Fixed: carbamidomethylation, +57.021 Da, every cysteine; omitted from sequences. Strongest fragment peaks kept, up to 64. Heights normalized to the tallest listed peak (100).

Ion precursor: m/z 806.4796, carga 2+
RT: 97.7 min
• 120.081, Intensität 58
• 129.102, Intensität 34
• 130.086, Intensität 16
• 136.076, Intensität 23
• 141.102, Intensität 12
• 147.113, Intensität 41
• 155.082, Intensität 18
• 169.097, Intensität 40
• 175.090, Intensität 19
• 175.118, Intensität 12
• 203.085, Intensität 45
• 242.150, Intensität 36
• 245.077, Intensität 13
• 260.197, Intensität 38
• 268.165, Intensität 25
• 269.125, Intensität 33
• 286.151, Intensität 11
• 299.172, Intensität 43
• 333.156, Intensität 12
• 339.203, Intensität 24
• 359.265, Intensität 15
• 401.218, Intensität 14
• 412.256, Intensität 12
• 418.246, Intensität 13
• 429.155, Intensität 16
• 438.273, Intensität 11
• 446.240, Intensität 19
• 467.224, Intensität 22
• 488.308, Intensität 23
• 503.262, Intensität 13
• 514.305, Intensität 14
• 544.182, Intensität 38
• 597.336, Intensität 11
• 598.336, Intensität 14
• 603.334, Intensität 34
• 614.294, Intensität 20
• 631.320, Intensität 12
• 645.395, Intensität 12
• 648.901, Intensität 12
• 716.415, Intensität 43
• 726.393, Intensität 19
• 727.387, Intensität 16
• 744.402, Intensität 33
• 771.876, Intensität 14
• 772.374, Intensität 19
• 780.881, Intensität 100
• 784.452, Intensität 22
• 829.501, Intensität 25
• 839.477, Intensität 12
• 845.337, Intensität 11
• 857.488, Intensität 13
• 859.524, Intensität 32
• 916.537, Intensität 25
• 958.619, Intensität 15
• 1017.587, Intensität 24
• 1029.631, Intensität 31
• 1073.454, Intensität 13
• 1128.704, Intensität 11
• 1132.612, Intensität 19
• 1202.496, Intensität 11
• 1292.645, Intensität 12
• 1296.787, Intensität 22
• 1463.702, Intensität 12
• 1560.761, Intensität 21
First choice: AMLPAVAVTLASLGAVK (good)
PTMs: none; Elemental formula: C73H130N18O20S; Monoisotopic mass: 1610.9429 Da; Error: +1.1 ppm; Share of listed intensity explained: 19%; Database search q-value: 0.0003; Observed mass: 1610.945 Da
Fragment annotation:
- 129.102: y1-H2O
- 130.086: y1-NH3
- 147.113: y1
- 175.090: a2
- 203.085: b2
- 645.395: y7
- 648.901: y14++
- 859.524: y9
- 1029.631: y11
- 1128.704: y12
- 1296.787: y14
Likely interfering peptide: IQGIGAGFIPGNCDTSLIDEVLK, charge 3, m/z 806.42; its peaks: b2 242.150, y2 260.197, b3 299.172, y3 359.265, b4 412.256, y4 488.308, b7 597.336, y5 603.334, y6 716.415, b8 744.402, y7 829.501, b9 857.488, y8 916.537, y9 1017.587, y10 1132.612, y11 1292.645, y13 1463.702, y14 1560.761

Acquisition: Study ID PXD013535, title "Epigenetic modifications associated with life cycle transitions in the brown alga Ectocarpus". Species sampled: Ectocarpus siliculosus. Recorded for this sample: strain: Ec32; material: histones from isolated nuclei; extract: acid-extracted histones, SDS-PAGE gel band, protease digest. Proteolysis: trypsin. Data were collected with HCD fragmentation on Q Exactive HF-X.